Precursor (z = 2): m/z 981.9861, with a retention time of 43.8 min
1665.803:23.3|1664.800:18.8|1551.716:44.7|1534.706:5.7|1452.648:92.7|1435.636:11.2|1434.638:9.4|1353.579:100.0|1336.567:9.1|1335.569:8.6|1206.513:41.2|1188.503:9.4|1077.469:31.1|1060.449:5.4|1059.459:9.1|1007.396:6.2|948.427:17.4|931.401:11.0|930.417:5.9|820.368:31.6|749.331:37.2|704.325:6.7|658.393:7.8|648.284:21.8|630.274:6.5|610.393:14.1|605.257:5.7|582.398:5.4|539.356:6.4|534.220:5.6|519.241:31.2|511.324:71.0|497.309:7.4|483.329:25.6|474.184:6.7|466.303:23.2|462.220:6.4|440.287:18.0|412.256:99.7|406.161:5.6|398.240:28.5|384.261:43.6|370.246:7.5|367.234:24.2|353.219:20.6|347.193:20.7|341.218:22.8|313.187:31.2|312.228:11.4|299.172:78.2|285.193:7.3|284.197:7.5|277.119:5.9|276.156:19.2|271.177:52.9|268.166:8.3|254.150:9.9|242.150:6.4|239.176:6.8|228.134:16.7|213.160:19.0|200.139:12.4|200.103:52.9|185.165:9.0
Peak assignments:
ion	m/z
y_2 +KE	276.156
y_3 +A	347.193
y_4 +D	462.220
y_5 +G	519.241
y_6 +E	648.284
y_7 +T	749.331
y_8 +A	820.368
y_9 +Q	948.427
y_10 +E	1077.469
y_11 +E	1206.513
y_12 +F	1353.579
y_13 +V	1452.648
y_14 +V	1551.716
y_15 +L	1664.800
b_3 +AGA	200.103
b_4 +V	299.172
b_5 +L	412.256
b_6 +V	511.324
b_7 +V	610.393
y_6-18	630.274
y_9-18	930.417
y_9-17	931.401
y_10-18	1059.459
y_10-17	1060.449
y_11-18	1188.503
y_12-18	1335.569
y_13-18	1434.638
a_4	271.177
a_5	384.261
a_6	483.329
a_7	582.398
int(VL-28)	185.165
int(AK)	200.139
int(VL)	213.160
int(GAV)	228.134
int(FE)	277.119
int(AVL)	284.197
int(VLV)	312.228
int(GAVL)	341.218
int(FEE)	406.161
int(FEEQ)	534.220
y_12-18 13C	1336.567
y_13-18 13C	1435.636
y_15 13C	1665.803
Candidate peptides:
1. AGAVLVVFEEQATEGDAKE	99%
Elemental formula: C85H135N21O32; Theoretical neutral mass: 1961.9582 Da; Backbone bonds with an ion: 15 of 18; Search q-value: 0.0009; Organism: Chaetomium thermophilum; Observed mass: 1961.958 Da; Cleavage: one end was not made by the enzyme; Stretches of unproven order: A1-A3, K18-E19

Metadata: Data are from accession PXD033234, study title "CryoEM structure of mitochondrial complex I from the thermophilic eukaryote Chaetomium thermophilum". Taxonomy: Thermochaetoides thermophila. The sample: material: purified mitochondrial complex I. Protease for the digest: trypsin. Acquisition: HCD on Orbitrap Fusion Lumos.